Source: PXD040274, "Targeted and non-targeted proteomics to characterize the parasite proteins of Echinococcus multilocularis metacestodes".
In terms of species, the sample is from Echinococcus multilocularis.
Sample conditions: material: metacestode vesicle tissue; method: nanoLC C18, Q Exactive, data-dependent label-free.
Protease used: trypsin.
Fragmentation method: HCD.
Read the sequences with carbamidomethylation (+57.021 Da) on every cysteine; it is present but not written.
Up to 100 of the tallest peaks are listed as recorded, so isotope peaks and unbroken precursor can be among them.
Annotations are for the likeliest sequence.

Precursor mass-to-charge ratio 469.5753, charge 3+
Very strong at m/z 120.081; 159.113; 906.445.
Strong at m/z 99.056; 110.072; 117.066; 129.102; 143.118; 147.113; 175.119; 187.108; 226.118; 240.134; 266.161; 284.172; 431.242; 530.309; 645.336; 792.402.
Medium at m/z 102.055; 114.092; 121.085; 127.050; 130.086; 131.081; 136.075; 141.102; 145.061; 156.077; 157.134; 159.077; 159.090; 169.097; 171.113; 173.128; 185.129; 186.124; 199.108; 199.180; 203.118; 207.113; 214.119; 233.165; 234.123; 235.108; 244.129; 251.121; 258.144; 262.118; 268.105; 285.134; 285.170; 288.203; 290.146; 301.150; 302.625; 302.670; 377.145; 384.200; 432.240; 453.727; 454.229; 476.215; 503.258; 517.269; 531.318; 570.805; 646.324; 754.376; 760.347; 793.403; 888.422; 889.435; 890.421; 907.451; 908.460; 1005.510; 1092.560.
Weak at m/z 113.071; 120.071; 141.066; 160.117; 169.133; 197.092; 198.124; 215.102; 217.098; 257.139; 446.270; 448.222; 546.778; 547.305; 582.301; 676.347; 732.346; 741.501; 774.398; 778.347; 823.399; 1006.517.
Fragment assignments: 110.072 is immonium H, 117.066 is a2, 120.081 is immonium F, 121.085 is immonium F isotope, 127.050 is b2-H2O, 129.102 is y1-H2O, 130.086 is y1-NH3, 131.081 is int AS-CO, 141.066 is int AS-H2O, 143.118 is int VA-CO, 145.061 is b2, 147.113 is y1, 159.077 is int AS, 159.113 is int SV-CO, 160.117 is int SV-CO isotope, 169.097 is int SV-H2O, 171.113 is int VA, 186.124 is int VN-CO, 187.108 is int SV, 214.119 is int VN, 215.102 is int DV, 226.118 is b3-H2O, 234.123 is int NF-CO, 240.134 is int SVA-H2O, 244.129 is b3, 257.139 is int FH-CO, 258.144 is int SVA, 262.118 is int NF, 266.161 is y2-H2O, 284.172 is y2, 285.134 is int FH, 301.150 is int SVN, 377.145 is int NFD, 431.242 is y3, 448.222 is int SVNF, 453.727 is y7 2+, 454.229 is y7 2+ isotope, 476.215 is int VNFD, 503.258 is y8 2+, 530.309 is y4, 531.318 is y4 isotope, 546.778 is y9 2+, 582.301 is y10 2+, 645.336 is y5, 774.398 is y6-H2O, 792.402 is y6, 793.403 is y6 isotope, 906.445 is y7, 907.451 is y7 isotope, 908.460 is y7 2nd isotope, 1005.510 is y8, 1006.517 is y8 isotope
Likeliest peptide: GSVASVNFDVFHK
Assignment confidence: almost certain
PTMs: none | Calculated monoisotopic mass: 1405.6990 Da | Error: +3.6 ppm | Explained intensity: 73% | Cleavages seen: 11 of 12 | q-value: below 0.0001 | Neutral mass: 1405.704 Da